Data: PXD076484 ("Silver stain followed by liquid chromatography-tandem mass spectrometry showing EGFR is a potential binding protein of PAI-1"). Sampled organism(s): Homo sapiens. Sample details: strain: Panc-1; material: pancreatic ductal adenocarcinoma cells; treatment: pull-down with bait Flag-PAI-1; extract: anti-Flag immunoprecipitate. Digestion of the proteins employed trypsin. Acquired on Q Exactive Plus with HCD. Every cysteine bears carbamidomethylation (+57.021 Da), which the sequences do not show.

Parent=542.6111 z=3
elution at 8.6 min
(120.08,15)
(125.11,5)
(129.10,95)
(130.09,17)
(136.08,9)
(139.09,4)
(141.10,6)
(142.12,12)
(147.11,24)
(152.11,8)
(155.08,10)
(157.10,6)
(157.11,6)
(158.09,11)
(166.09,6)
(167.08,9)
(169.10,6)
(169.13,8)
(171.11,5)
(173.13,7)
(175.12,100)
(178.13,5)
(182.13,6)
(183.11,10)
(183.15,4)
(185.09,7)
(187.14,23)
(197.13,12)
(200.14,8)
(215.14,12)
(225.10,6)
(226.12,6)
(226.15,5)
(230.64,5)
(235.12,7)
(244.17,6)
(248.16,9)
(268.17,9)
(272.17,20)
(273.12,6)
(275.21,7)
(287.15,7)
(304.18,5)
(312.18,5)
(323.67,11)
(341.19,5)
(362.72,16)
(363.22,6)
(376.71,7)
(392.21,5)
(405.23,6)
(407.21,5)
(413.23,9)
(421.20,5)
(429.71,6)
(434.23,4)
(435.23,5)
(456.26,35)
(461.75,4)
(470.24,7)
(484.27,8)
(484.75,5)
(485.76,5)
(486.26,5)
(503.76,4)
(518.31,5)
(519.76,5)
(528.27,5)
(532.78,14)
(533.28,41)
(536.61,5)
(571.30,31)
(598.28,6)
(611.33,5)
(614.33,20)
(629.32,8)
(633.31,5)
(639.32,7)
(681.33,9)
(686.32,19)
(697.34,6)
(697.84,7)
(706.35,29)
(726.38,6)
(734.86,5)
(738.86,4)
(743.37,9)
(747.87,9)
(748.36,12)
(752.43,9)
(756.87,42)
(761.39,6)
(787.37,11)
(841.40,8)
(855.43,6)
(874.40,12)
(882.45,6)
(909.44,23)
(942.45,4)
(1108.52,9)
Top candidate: LTFRPHSTDSATHR
Conf.: high
Mods: none
Elemental formula: C69H108N24O22
Measured neutral mass: 1624.811 Da
Peaks accounted for:
- F immonium, 120.08
- y1-18, 157.11
- y1-17, 158.09
- y1, 175.12
- a2, 187.14
- b2-18, 197.13
- b2, 215.14
- y2, 312.18
- b6^2+, 376.71
- TFR internal, 405.23
- y3, 413.23
- b8-18^2+, 461.75
- y4, 484.27
- b4, 518.31
- b9-17^2+, 519.76
- b9^2+, 528.27
- prec-18^3+, 536.61
- y5, 571.30
- y6, 686.32
- y12-18^2+, 697.34
- y12-17^2+, 697.84
- y12^2+, 706.35
- y13-18^2+, 747.87
- y13-17^2+, 748.36
- b6, 752.43
- y13^2+, 756.87
- y7, 787.37
- y8, 874.40
- y10, 1108.52